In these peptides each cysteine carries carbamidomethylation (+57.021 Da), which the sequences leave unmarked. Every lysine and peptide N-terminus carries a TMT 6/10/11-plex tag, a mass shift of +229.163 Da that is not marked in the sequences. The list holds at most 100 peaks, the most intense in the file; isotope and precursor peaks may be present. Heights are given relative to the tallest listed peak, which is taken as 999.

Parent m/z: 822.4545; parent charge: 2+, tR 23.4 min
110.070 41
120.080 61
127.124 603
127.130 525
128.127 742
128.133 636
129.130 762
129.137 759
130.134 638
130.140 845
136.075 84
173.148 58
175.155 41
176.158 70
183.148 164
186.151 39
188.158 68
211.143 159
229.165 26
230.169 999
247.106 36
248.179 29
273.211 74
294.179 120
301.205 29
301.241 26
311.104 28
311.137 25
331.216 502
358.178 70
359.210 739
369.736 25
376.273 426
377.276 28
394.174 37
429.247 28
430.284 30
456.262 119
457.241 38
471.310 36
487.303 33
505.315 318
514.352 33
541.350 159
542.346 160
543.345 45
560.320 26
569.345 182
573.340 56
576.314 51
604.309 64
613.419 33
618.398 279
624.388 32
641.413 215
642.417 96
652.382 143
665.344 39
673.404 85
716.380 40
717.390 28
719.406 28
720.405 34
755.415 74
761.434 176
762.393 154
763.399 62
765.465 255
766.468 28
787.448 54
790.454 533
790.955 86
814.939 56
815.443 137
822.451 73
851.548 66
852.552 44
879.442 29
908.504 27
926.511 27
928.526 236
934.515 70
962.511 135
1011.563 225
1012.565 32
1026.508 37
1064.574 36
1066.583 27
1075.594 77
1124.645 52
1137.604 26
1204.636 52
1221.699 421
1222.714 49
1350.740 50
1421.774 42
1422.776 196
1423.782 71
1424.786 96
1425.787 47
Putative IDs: {"EPLM[Oxidation]YFIEK": "99%"}
PTMs: oxidation on M4 | Elemental formula: C72[13C]8H124N12[15N]2O20S | Precursor mass error: -6.2 ppm | Explained intensity: 77% | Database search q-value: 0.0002 | Order not shown by the fragments: none
Annotated peaks:
| m/z | ion |
|---|---|
| 120.080 | immonium F |
| 127.124 | tag reporter |
| 127.130 | tag reporter |
| 128.127 | tag reporter |
| 128.133 | tag reporter |
| 129.130 | tag reporter |
| 129.137 | tag reporter |
| 130.134 | tag reporter |
| 130.140 | tag reporter |
| 136.075 | immonium Y |
| 230.169 | intact tag |
| 331.216 | a1 |
| 358.178 | int. PLM[Oxidation] |
| 359.210 | b1 |
| 376.273 | y1 |
| 377.276 | y1+i |
| 456.262 | b2 |
| 487.303 | y2-H2O |
| 505.315 | y2 |
| 541.350 | a3 |
| 569.345 | b3 |
| 618.398 | y3 |
| 652.382 | b4-CH4SO |
| 716.380 | b4 |
| 765.465 | y4 |
| 766.468 | y4+i |
| 790.454 | prec-CH4SO²⁺ |
| 790.955 | prec-CH4SO²⁺+i |
| 815.443 | b5-CH4SO |
| 822.451 | prec²⁺ |
| 879.442 | b5 |
| 928.526 | y5 |
| 962.511 | b6-CH4SO |
| 1011.563 | y6-CH4SO |
| 1012.565 | y6-CH4SO+i |
| 1026.508 | b6 |
| 1075.594 | b7-CH4SO |
| 1124.645 | y7-CH4SO |
| 1204.636 | b8-CH4SO |
| 1221.699 | y8-CH4SO |

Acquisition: Protease: trypsin. Fragmentation by HCD.